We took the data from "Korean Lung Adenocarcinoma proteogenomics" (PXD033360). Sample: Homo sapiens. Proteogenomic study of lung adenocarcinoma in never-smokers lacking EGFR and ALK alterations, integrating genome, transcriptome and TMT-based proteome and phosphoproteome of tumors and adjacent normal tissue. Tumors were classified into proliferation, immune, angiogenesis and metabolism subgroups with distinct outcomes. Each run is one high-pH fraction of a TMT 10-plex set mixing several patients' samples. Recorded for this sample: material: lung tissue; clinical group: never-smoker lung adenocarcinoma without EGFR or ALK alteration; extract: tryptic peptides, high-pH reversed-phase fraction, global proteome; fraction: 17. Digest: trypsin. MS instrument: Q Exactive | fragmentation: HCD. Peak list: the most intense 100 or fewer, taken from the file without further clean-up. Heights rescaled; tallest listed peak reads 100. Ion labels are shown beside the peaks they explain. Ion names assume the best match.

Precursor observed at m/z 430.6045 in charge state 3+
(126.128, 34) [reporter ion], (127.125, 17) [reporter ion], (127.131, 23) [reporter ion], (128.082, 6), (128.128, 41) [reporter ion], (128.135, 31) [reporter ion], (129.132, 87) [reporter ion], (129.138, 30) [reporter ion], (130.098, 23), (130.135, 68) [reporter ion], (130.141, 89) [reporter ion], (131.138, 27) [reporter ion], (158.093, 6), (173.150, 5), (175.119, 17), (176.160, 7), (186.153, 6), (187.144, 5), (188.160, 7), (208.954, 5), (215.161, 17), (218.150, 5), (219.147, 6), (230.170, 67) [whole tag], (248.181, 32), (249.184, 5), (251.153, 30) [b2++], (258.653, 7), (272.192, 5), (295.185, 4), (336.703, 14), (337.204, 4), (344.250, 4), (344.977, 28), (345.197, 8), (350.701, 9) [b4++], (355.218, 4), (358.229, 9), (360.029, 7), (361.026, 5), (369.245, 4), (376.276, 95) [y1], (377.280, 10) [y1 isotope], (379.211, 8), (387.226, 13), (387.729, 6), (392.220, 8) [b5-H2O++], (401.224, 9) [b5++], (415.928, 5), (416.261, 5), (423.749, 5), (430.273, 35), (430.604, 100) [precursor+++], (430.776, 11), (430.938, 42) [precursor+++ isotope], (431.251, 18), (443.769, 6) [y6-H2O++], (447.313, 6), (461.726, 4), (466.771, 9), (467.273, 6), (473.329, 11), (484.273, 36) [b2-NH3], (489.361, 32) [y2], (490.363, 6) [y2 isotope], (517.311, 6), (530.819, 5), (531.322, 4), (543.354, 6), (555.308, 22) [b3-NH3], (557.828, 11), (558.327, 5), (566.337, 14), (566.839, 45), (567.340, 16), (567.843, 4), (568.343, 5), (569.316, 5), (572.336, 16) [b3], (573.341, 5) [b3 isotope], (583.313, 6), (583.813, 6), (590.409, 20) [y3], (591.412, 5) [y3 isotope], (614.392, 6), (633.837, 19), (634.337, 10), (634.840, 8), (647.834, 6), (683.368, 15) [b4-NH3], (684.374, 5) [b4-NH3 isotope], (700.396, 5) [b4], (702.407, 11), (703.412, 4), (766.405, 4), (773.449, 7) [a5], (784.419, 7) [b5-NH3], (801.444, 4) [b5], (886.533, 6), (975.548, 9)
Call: [TMT6plex]-RDAQTIK[TMT6plex]
P(correct): 0.99
Elemental formula: C50[13C]8H102N14[15N]2O16 | Backbone bonds with an ion: 5 of 6 | Organism: Homo sapiens | Observed mass: 1288.792 Da | Order not fixed by the main ion series: R1-D2